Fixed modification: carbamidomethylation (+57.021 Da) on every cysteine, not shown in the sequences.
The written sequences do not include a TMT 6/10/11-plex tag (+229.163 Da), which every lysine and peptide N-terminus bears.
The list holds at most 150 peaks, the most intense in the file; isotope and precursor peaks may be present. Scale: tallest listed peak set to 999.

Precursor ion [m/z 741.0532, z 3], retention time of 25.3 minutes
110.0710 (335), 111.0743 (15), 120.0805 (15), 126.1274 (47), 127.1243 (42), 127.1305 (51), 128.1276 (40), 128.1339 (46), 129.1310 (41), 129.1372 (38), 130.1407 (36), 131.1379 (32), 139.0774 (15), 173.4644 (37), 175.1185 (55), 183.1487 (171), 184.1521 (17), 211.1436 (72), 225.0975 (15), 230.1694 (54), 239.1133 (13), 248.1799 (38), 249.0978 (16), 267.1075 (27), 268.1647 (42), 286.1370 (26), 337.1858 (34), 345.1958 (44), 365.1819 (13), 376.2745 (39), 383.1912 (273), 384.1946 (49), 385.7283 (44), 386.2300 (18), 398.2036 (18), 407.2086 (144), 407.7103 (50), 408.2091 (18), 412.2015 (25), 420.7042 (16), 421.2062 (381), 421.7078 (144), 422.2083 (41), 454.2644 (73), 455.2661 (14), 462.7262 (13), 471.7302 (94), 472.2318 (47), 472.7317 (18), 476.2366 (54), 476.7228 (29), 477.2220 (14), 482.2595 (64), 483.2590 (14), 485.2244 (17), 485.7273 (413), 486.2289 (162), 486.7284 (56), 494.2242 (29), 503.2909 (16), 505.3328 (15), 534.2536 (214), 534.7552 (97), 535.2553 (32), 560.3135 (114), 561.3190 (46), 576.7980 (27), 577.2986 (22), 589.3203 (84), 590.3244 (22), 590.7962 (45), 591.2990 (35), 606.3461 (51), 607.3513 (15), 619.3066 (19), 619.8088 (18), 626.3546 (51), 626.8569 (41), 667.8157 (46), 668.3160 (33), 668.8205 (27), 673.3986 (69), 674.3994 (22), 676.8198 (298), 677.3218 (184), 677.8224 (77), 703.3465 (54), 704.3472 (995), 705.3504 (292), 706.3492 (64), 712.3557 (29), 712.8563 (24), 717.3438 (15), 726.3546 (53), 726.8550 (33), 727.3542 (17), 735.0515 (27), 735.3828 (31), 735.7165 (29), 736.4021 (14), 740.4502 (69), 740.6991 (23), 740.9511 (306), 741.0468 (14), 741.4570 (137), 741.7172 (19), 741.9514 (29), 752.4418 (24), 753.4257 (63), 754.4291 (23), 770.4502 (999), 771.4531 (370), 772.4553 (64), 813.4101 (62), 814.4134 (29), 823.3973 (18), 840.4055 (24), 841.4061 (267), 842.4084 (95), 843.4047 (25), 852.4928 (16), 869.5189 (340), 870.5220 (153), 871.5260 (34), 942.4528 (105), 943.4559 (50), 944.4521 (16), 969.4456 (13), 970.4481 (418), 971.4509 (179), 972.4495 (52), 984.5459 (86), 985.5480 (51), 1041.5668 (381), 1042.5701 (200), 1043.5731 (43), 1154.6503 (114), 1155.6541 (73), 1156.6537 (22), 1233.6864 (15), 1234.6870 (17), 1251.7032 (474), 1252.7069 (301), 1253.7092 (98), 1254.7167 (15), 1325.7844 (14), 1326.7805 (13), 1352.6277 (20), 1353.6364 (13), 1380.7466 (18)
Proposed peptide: DMLDHEPLGDVPIGSLQR
Match confidence: 0.99
PTMs: only the fixed ones
Calculated monoisotopic mass: 2220.1412 Da
Precursor mass error: -1.5 ppm
Explained intensity: 87%
Bond coverage: 15 of 17
Protein: Putative dihydroorotate protein (CTHT_0037330, G0S7X5)
Location: 234-251
Explained peaks: imm. H (110.0710), imm. H isotope (111.0743), reporter ion (126.1274), reporter ion (127.1243), reporter ion (127.1305), reporter ion (128.1276), reporter ion (128.1339), reporter ion (129.1310), reporter ion (129.1372), reporter ion (130.1407), reporter ion (131.1379), y1+ (175.1185), int PL-CO (183.1487), int PL-CO isotope (184.1521), int PL (211.1436), cleaved tag (230.1694), int HE-CO (239.1133), int HE-H2O (249.0978), int HE (267.1075), int PLG (268.1647), int LGD (286.1370), b1+ (345.1958), int PLGD (383.1912), int PLGD isotope (384.1946), y7++ (385.7283), y7++ isotope (386.2300), b5-H2O++ (412.2015), b5++ (421.2062), b5++ isotope (421.7078), b5++ 2nd isotope (422.2083), b2+ (476.2366), b6-H2O++ (476.7228), b6-H2O++ isotope (477.2220), int PLGDV (482.2595), int PLGDV isotope (483.2590), b6++ (485.7273), b6++ isotope (486.2289), b6++ 2nd isotope (486.7284), y4+ (503.2909), b7++ (534.2536), b7++ isotope (534.7552), b7++ 2nd isotope (535.2553), y5+ (560.3135), y5+ isotope (561.3190), b3+ (589.3203), b3+ isotope (590.3244), b8++ (590.7962), b8++ isotope (591.2990), b9++ (619.3066), b9++ isotope (619.8088), y12++ (626.3546), y12++ isotope (626.8569), b10-H2O++ (667.8157), b10-H2O++ isotope (668.3160), b10-H2O++ 2nd isotope (668.8205), y6+ (673.3986), y6+ isotope (674.3994), b10++ (676.8198), b10++ isotope (677.3218), b10++ 2nd isotope (677.8224), b4+ (704.3472), b4+ isotope (705.3504), b4+ 2nd isotope (706.3492), b11-H2O++ (717.3438), b11++ (726.3546), b11++ isotope (726.8550), b11++ 2nd isotope (727.3542), p-H2O+++ (735.0515), p-H2O+++ isotope (735.3828), p-H2O+++ 2nd isotope (735.7165), y7-H2O+ (752.4418), y7-NH3+ (753.4257), y7-NH3+ isotope (754.4291), y7+ (770.4502), y7+ isotope (771.4531), y7+ 2nd isotope (772.4553), a5+ (813.4101), a5+ isotope (814.4134), b5-H2O+ (823.3973), b5+ (841.4061), b5+ isotope (842.4084), b5+ 2nd isotope (843.4047), y8-NH3+ (852.4928), y8+ (869.5189), y8+ isotope (870.5220), y8+ 2nd isotope (871.5260), a6+ (942.4528), a6+ isotope (943.4559), a6+ 2nd isotope (944.4521), b6+ (970.4481), b6+ isotope (971.4509), b6+ 2nd isotope (972.4495), y9+ (984.5459), y9+ isotope (985.5480), y10+ (1041.5668), y10+ isotope (1042.5701), y10+ 2nd isotope (1043.5731), y11+ (1154.6503), y11+ isotope (1155.6541), y11+ 2nd isotope (1156.6537), y12-H2O+ (1233.6864), y12-NH3+ (1234.6870), y12+ (1251.7032), y12+ isotope (1252.7069), y12+ 2nd isotope (1253.7092), y12+ 3rd isotope (1254.7167), b10+ (1352.6277), b10+ isotope (1353.6364), y13+ (1380.7466)

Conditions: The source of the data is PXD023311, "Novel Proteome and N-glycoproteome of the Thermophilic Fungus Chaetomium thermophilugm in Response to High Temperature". The sample was prepared from Thermochaetoides thermophila. Sample details: strain: CGMCC 3.17990; material: mycelium; medium: CCM medium; time: 3 days growth; temperature: 30, 50 and 55 °C mixed in one TMT set; fraction: 10. For digestion, trypsin was used. Instrument: Q Exactive Plus; fragmentation: HCD.